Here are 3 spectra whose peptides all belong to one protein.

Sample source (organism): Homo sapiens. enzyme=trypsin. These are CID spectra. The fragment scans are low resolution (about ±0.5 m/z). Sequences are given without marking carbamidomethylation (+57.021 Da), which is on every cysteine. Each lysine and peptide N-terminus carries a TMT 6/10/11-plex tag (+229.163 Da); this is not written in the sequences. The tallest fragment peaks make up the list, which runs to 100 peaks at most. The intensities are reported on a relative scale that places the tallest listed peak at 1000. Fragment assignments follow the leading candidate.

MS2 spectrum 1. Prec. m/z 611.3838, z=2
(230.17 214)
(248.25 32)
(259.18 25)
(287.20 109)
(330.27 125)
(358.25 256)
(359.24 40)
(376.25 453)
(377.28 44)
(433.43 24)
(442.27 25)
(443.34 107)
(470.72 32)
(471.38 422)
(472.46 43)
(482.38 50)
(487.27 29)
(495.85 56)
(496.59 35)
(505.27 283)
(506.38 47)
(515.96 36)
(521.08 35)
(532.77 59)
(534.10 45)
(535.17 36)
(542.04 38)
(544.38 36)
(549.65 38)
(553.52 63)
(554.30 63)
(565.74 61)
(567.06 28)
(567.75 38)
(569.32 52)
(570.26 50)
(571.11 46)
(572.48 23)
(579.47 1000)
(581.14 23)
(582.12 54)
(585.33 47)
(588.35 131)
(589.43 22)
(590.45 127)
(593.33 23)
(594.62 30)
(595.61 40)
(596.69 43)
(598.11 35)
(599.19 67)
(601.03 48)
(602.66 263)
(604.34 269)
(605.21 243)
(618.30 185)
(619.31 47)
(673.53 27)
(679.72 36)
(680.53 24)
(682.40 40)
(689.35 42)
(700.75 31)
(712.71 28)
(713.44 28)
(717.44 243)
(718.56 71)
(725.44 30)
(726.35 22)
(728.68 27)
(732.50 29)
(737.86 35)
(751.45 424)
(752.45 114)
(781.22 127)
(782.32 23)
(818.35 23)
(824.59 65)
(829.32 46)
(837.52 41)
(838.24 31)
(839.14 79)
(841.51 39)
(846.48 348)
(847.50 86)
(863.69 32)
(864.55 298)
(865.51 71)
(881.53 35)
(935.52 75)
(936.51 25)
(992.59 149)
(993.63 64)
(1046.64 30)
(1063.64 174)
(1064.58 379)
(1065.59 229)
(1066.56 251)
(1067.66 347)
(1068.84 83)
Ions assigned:
- a1, 259.18
- b1, 287.20
- a2, 330.27
- b2, 358.25
- y1, 376.25
- y1 iso1, 377.28
- a3, 443.34
- b3, 471.38
- b3 iso1, 472.46
- y2-H2O, 487.27
- y2, 505.27
- y2 iso1, 506.38
- p-H2O²⁺, 602.66
- y3, 604.34
- b4, 618.30
- b4 iso1, 619.31
- b5, 717.44
- b5 iso1, 718.56
- y4, 751.45
- y4 iso1, 752.45
- b6, 846.48
- y5, 864.55
- y5 iso1, 865.51
- y6, 935.52
- y6 iso1, 936.51
Candidate: GALFVEK - high, 99%

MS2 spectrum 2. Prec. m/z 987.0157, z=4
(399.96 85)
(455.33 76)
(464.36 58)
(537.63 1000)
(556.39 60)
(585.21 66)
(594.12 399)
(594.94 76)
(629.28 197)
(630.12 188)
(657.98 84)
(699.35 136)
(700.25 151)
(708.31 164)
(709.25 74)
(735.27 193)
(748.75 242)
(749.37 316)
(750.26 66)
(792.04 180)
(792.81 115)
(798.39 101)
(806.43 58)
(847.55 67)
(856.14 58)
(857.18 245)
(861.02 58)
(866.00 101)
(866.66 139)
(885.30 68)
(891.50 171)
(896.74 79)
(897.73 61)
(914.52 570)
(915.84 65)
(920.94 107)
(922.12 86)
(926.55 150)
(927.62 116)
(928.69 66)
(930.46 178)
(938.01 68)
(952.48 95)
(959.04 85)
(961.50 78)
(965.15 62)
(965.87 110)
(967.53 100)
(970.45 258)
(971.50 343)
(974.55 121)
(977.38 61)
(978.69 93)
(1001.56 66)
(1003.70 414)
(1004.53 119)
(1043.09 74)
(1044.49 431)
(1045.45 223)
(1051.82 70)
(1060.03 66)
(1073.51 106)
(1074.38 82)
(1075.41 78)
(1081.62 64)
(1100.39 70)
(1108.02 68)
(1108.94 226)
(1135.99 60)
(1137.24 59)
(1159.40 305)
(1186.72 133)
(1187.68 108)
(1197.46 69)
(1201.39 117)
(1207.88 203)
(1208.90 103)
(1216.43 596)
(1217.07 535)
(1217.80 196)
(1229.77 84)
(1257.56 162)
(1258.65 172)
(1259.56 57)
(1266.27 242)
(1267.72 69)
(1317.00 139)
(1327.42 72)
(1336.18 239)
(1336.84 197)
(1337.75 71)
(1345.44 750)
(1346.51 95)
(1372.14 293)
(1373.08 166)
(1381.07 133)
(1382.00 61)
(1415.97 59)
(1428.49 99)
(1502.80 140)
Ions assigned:
- b3, 556.39
- y5, 585.21
- b8²⁺, 594.12
- y13²⁺, 792.04
- b5, 798.39
- b6, 926.55
- y16²⁺, 970.45
- b16²⁺, 1003.70
- y17²⁺, 1044.49
- b17²⁺, 1060.03
- b7, 1073.51
- b7 iso1, 1074.38
- y18²⁺, 1108.02
- b8, 1186.72
- b8 iso1, 1187.68
- y20²⁺, 1216.43
- b11, 1415.97
Candidate: VLNNQQFLAGTVDTQFIDENPELFQLRPAQNR - high, 99%

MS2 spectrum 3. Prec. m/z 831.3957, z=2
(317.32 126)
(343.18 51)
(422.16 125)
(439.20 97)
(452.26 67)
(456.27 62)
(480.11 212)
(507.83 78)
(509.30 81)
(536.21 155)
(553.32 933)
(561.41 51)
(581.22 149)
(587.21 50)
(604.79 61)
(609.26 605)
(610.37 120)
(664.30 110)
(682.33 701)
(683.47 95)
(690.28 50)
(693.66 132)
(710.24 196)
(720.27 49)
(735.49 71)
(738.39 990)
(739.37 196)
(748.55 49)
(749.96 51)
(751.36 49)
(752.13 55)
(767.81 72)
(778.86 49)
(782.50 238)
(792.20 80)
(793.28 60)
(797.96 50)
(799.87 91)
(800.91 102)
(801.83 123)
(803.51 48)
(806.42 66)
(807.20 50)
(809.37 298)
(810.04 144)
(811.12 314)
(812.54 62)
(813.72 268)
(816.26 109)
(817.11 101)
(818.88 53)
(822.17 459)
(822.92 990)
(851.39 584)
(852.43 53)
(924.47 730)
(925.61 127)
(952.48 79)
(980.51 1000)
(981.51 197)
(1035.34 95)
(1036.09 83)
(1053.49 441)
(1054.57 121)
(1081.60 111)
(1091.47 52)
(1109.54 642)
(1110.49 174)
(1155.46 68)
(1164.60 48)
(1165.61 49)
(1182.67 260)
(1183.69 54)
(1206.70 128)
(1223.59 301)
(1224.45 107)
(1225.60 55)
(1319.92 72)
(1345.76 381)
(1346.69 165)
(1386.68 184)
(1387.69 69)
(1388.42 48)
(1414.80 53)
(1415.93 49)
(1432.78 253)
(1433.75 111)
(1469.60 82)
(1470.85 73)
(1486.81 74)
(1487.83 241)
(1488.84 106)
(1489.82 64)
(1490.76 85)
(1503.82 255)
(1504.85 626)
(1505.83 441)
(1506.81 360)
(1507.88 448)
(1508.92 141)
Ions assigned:
- b1, 317.32
- y3-NH3, 422.16
- y3, 439.20
- a2, 452.26
- y4-NH3, 536.21
- y4, 553.32
- a3, 581.22
- b3, 609.26
- b3 iso1, 610.37
- y5-H2O or y10-H2O²⁺, 664.30
- y5, 682.33
- y5 iso1, 683.47
- b4-H2O, 720.27
- b4, 738.39
- b4 iso1, 739.37
- p-H2O²⁺, 822.17
- b5, 851.39
- b5 iso1, 852.43
- y7, 924.47
- y7 iso1, 925.61
- a6, 952.48
- b6, 980.51
- b6 iso1, 981.51
- y8, 1053.49
- y8 iso1, 1054.57
- b7-H2O, 1091.47
- b7, 1109.54
- b7 iso1, 1110.49
- y9-H2O, 1164.60
- y9-NH3, 1165.61
- y9, 1182.67
- y9 iso1, 1183.69
- b8, 1223.59
- b8 iso1, 1224.45
- y10, 1345.76
- y10 iso1, 1346.69
- b9, 1386.68
- b9 iso1, 1387.69
- b10-H2O, 1469.60
- b10, 1487.83
- b10 iso1, 1488.84
Candidate: SYEELEENYTR - high, 99%

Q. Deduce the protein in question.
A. Pyruvate carboxylase, mitochondrial (PC, P11498).

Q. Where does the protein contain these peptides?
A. SYEELEENYTR (209-219), GALFVEK (231-237), VLNNQQFLAGTVDTQFIDENPELFQLRPAQNR (465-496).

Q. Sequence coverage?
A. Out of 1178 residues, 50; that is 4%.